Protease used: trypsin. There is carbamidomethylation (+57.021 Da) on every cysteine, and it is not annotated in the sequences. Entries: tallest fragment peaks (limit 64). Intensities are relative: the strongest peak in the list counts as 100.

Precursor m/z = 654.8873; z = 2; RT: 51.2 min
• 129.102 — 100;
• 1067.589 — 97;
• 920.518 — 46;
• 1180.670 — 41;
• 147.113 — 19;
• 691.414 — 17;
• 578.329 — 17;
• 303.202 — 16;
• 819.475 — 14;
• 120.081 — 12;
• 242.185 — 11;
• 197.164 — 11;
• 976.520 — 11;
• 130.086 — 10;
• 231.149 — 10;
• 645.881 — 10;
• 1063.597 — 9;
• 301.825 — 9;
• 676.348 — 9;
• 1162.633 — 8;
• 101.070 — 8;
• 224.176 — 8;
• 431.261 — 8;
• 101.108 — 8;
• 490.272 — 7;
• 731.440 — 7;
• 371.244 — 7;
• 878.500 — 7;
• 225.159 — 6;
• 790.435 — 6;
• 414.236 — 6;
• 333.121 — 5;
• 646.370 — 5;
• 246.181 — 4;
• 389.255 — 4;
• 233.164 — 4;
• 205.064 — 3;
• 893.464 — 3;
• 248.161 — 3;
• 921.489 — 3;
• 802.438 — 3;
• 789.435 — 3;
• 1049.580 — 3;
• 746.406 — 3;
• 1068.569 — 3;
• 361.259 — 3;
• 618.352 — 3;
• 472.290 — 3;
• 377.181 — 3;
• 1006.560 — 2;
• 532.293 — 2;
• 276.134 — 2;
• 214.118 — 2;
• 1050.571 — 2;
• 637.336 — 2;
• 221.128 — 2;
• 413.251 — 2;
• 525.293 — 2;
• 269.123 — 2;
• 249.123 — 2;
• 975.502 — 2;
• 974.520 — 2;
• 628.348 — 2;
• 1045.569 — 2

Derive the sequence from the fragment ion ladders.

The precursor at m/z 654.8873 with charge 2+ has a neutral mass of 1307.760 Da.

Here is the y series, read from the C-terminus and starting from water plus a proton (19.018):
y1 147.113: +128.095 = K
y2 246.181: +99.068 = V
y3 303.202: +57.021 = G
y4 431.261: +128.059 = Q
y5 578.329: +147.068 = F
y6 691.414: +113.085 = L/I
y7 819.475: +128.061 = Q
y8 920.518: +101.043 = T
y9 1067.589: +147.071 = F
y10 1180.670: +113.081 = L/I
Spacing between the final y ion and MH+: 128.10 = K

Stepping through the b ions from the N-terminus, beginning from a proton (1.007):
b2 242.185: +241.178 = tentatively K + L/I, order unknown
b3 389.255: +147.070 = F
b5 618.352: +229.097 = tentatively Q + T, order unknown
b6 731.440: +113.088 = L/I
b7 878.500: +147.060 = F
b8 1006.560: +128.060 = Q
b9 1063.597: +57.037 = G
Subtracting water and the last b ion from MH+: 227.16 = tentatively K + V, order unknown

Calculated mass 1307.760 Da; matched peptide KLFTQLFQGVK. Caveat: nothing in these steps tells L from I.

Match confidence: high
Marked peaks: 101.07 = Q immonium; 101.11 = a1; 120.08 = F immonium; 129.10 = y1-H2O; 130.09 = y1-NH3; 147.11 = y1; 221.13 = int FT-CO; 224.18 = b2-H2O; 225.16 = b2-NH3; 242.19 = b2; 246.18 = y2; 249.12 = int FT; 276.13 = int FQ; 303.20 = y3; 361.26 = a3; 371.24 = b3-H2O; 377.18 = int FTQ; 389.26 = b3; 413.25 = y4-H2O; 414.24 = y4-NH3; 431.26 = y4; 472.29 = b4-H2O; 525.29 = y9-H2O 2+; 532.29 = b9 2+; 578.33 = y5; 618.35 = b5; 645.88 = parent-H2O 2+; 646.37 = parent-NH3 2+; 691.41 = y6; 731.44 = b6; 802.44 = y7-NH3; 819.48 = y7; 878.50 = b7; 920.52 = y8; 1006.56 = b8; 1045.57 = b9-H2O; 1049.58 = y9-H2O; 1050.57 = y9-NH3; 1063.60 = b9; 1067.59 = y9; 1180.67 = y10